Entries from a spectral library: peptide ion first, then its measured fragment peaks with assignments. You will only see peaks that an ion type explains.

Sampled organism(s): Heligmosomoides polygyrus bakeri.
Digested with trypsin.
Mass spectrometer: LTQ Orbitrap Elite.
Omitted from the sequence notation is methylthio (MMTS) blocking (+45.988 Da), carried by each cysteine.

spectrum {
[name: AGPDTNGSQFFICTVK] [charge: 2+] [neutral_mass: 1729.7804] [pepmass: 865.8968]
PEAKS
120.079 -> 12 = F immonium
130.087 -> 8 = y1-NH3
147.112 -> 28 = y1
213.088 -> 55 = PD internal
226.119 -> 13 = b3
246.180 -> 21 = y2
270.108 -> 33 = GPD internal
296.123 -> 17 = PDT-H2O internal
314.134 -> 20 = PDT internal
341.149 -> 26 = b4
347.229 -> 28 = y3
371.156 -> 11 = GPDT internal
424.183 -> 18 = b5-H2O
442.193 -> 14 = b5
496.226 -> 69 = y4
539.210 -> 12 = b6-NH3
556.236 -> 9 = b6
596.231 -> 8 = b7-NH3
609.310 -> 29 = y5
756.379 -> 31 = y6
792.861 -> 66 = y14-H2O++
801.868 -> 100 = y14++
821.371 -> 23 = y15-H2O++
830.379 -> 25 = y15++
856.891 -> 30 = prec-H2O++
903.447 -> 34 = y7
1031.505 -> 21 = y8
1118.537 -> 27 = y9
1175.557 -> 67 = y10
1289.600 -> 53 = y11
1390.649 -> 31 = y12
1505.680 -> 15 = y13
}
Estimated probability: 0.99

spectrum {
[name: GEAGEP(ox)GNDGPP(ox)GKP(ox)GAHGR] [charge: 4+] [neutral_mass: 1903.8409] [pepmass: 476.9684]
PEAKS
102.054 -> 12 = E immonium
155.081 -> 4 = GP internal
159.076 -> 42 = a2
171.076 -> 6 = P(ox)G internal
187.071 -> 63 = b2
258.108 -> 21 = b3
285.119 -> 8 = P(ox)GN internal
299.170 -> 9 = P(ox)GK internal
305.656 -> 26 = y6++
315.129 -> 4 = b4
335.845 -> 16 = y10+++
396.223 -> 6 = PP(ox)GK internal
400.146 -> 21 = P(ox)GND internal
426.157 -> 4 = b5-H2O
444.173 -> 5 = b5
454.738 -> 42 = y9++
457.167 -> 7 = P(ox)GNDG internal
487.898 -> 100 = y15+++
497.257 -> 4 = y5
503.265 -> 51 = y10++
531.776 -> 40 = y11++
589.289 -> 18 = y12++
610.306 -> 58 = y6
646.310 -> 10 = y13++
665.811 -> 4 = y14-H2O++
674.821 -> 14 = y14++
722.334 -> 13 = y15-H2O++
731.345 -> 69 = y15++
795.420 -> 4 = y8
908.468 -> 13 = y9
}
Estimated probability: 0.90